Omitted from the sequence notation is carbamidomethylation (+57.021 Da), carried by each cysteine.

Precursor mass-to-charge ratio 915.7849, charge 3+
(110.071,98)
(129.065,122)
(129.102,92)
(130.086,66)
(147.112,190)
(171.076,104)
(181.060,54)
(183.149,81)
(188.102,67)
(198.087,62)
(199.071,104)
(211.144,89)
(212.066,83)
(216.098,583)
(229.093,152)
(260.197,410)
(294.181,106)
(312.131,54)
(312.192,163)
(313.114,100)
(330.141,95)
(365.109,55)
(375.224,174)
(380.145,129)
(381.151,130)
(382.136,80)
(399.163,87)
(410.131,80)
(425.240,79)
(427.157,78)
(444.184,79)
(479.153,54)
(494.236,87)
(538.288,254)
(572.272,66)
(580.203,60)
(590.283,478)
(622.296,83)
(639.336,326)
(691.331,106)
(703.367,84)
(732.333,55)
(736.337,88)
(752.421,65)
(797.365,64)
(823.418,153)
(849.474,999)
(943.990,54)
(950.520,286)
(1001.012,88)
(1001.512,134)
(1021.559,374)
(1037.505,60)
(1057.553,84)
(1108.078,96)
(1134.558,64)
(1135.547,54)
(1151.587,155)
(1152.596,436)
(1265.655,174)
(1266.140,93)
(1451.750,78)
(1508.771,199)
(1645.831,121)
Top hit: TNNNSTLNLQHGGEIMATPLTYDIK [0.99]
Formula: C117H189N33O41S
Monoisotopic mass: 2744.3439 Da
Precursor mass error: -4.0 ppm
Backbone bonds with an ion: 20 of 24
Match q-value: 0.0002
Precursor neutral mass: 2744.333 Da
Fragment annotation:
| m/z | ion |
|---|---|
| 849.474 | y7 |
| 216.098 | b2 |
| 590.283 | int PLTYD |
| 1152.596 | y10 |
| 260.197 | y2 |
| 1021.559 | y9 |
| 639.336 | y5 |
| 950.520 | y8 |
| 538.288 | y4 |
| 1508.771 | y14 |
| 147.112 | y1 |
| 375.224 | y3 |
| 312.192 | int TPL |
| 1151.587 | y21(2+) |
| 823.418 | y15(2+) |
| 229.093 | int NN |
| 1001.512 | y18(2+)+i |
| 381.151 | int HGGE |
| 380.145 | int TYD |
| 1645.831 | y15 |
| 294.181 | int TPL-H2O |
| 199.071 | b2-NH3 |
| 313.114 | b3-NH3 |
| 110.071 | immonium H |
| 1108.078 | y20(2+) |
| 330.141 | b3 |
| 129.102 | y1-H2O |
| 211.144 | int PL |
| 1001.012 | y18(2+) |
| 1057.553 | y19(2+) |
| 703.367 | int PLTYDI |
| 183.149 | int PL-CO |
| 425.240 | y7(2+) |
| 444.184 | b4 |
| 427.157 | b4-NH3 |
| 1451.750 | y13 |
| 188.102 | a2 |
| 130.086 | y1-NH3 |
| 752.421 | y6 |
| 198.087 | b2-H2O |
| 732.333 | b14-NH3(2+) |
| 312.131 | b3-H2O |
| 943.990 | y17(2+) |

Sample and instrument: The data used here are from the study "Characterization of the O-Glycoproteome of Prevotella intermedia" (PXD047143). Source species: Prevotella intermedia ATCC 25611 = DSM 20706. Sample details: strain: ATCC 25611. Proteins were subjected to digestion with trypsin. MS used: Orbitrap Fusion Lumos.